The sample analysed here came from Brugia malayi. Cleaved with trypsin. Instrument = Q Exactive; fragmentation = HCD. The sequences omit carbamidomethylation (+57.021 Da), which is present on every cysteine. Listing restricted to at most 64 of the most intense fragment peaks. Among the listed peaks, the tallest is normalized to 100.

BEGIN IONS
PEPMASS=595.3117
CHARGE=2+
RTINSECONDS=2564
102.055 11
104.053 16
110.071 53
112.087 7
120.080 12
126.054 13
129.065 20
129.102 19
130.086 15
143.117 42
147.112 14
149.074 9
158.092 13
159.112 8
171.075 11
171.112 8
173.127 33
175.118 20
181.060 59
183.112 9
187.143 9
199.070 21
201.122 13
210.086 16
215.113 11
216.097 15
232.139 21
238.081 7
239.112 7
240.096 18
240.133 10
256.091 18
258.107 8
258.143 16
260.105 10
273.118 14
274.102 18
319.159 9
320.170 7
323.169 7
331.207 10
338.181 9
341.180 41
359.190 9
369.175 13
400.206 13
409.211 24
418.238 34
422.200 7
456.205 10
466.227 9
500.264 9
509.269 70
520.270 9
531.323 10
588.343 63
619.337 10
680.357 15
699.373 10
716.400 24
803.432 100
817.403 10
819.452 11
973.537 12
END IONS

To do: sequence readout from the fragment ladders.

Precursor neutral mass is 1188.609 Da (m/z 595.3117, charge state 2+).

Starting from water plus a proton (19.018), the y series reads from the C-terminus:
y1 175.118: +156.100 = R
y2 232.139: +57.021 = G
y3 331.207: +99.068 = V
y4 418.238: +87.031 = S
y5 531.323: +113.085 = L/I
y6 588.343: +57.020 = G
y7 716.400: +128.057 = Q
y8 803.432: +87.032 = S
y10 973.537: +170.105 = a gap, perhaps A + V, or G + L/I
The whole peptide (MH+) lies 216.08 above the last y ion, matching a gap, perhaps D + T, or E + S

Putting the steps together: <216.08><170.105>SQGLSVGR. This is not a full sequence. L stands for leucine or isoleucine, which have the same mass.

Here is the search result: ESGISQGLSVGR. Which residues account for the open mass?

216.08: ES, 216.075 by calculation
170.105: GI, 170.106 by calculation
Calculated mass 1188.610 Da; observed 1188.609 Da.

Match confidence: 0.99
Fragment ions:
  102.055 a1
  112.087 imm R-NH3
  158.092 y1-NH3
  175.118 y1
  199.070 b2-H2O
  215.113 y2-NH3
  232.139 y2
  240.133 int(SGI-H2O)
  256.091 b3-H2O
  258.143 int(SGI)
  273.118 int(SQG)
  274.102 b3
  331.207 y3
  369.175 b4-H2O
  418.238 y4
  456.205 b5-H2O
  531.323 y5
  588.343 y6
  699.373 y7-NH3
  716.400 y7
  803.432 y8
  973.537 y10